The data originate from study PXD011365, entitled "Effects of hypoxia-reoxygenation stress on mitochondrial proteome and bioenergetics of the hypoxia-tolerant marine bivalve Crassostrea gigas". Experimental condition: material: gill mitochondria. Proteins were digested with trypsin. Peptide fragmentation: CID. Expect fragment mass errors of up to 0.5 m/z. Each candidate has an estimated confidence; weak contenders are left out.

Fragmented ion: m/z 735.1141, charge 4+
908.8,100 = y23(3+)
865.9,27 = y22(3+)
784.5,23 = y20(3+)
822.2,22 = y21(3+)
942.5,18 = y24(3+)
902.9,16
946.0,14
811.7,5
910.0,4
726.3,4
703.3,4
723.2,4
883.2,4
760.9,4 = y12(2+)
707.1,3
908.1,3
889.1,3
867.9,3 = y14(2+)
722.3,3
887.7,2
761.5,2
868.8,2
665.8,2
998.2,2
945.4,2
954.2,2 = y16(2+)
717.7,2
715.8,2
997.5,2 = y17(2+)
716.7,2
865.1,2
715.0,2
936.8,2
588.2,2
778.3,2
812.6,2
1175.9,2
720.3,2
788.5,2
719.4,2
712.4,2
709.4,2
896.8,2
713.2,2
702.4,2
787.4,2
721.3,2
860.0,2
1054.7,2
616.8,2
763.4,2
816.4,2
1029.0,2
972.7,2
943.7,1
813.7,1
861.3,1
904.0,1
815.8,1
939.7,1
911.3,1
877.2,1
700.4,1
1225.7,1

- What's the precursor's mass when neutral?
  With 1.00728 as the proton mass, (m/z − 1.00728) × 4 = 2936.427 Da.

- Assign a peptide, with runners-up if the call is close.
  LTEMINELSTALTGVKHEQEYM(ox)EVR
Estimated probability: 99%